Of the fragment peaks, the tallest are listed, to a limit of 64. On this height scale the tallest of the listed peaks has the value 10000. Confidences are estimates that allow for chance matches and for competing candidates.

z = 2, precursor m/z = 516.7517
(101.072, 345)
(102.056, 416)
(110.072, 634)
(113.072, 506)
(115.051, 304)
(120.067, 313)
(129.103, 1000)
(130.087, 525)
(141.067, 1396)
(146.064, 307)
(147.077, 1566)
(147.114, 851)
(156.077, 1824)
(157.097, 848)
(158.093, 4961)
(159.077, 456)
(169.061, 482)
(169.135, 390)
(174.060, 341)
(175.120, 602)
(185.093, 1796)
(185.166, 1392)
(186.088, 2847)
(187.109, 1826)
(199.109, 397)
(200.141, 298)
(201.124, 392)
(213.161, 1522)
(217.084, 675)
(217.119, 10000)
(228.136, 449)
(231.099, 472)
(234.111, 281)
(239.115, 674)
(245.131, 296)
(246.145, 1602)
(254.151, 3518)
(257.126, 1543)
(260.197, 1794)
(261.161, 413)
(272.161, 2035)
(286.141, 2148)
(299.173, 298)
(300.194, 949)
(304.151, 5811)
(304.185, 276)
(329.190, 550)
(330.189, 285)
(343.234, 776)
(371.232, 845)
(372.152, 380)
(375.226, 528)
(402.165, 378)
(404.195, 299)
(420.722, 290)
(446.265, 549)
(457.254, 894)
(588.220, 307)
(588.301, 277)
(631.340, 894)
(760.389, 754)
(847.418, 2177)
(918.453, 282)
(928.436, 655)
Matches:
* NASENAADLK (99%)
Formula: C41H69N13O18
Theoretical neutral mass: 1031.4884 Da
Mass error: +0.5 ppm
Matched intensity: 28%
Bonds covered: 8 of 9
Measured neutral mass: 1031.489 Da
Labelled peaks: 147.114 y1; 260.197 y2; 375.226 y3; 446.265 y4; 631.340 y6; 760.389 y7; 847.418 y8; 918.453 y9; 186.088 b2; 402.165 b4; 129.103 y1-H2O; 130.087 y1-NH3; 169.061 b2-NH3; 158.093 a2; 257.126 internal-NAA; 372.152 internal-NAAD; 102.056 imm E

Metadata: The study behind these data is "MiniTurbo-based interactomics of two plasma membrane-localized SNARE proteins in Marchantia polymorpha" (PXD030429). organism=Marchantia polymorpha. Streptavidin or Myc-Trap pulldown, on-bead trypsin digestion, stage-tip desalting; nanoLC C18 (EASY-nLC) coupled to Q Exactive (Plus), DDA Top10/Top15 HCD. The protease here was trypsin. Measured on Q Exactive (HCD).